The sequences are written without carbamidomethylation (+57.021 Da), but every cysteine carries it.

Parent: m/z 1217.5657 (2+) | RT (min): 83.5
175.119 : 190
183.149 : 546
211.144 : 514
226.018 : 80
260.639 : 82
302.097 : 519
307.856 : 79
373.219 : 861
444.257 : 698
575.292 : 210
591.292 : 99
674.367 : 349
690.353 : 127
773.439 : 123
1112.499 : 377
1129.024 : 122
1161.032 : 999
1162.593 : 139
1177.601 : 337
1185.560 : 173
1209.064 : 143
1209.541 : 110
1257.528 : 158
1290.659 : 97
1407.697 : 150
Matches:
#1 LPPMSEENETEGPYAVVM(+15.99)APTR: high
Intensity explained: 74%
Cleavages seen: 8 of 21
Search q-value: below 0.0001
Measured neutral mass: 2433.117 Da
Order not shown by the fragments: P3-E9, T10-E11, G12-V17, P20-T21
Assigned peaks:
1161.032: y21^2
373.219: y3
444.257: y4
183.149: a2
211.144: b2
1112.499: y20^2
1177.601: y11
175.119: y1
1185.560: precursor-64^2
1257.528: b11
1407.697: y13
1209.064: precursor-17^2
1129.024: y21-64^2
591.292: y5

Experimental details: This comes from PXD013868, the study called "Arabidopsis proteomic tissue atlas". Sample from Arabidopsis thaliana. The sample: strain: Columbia-0; genotype: wild type. Proteins were cut into peptides with trypsin. MS2 spectra: HCD, acquired on Q Exactive HF.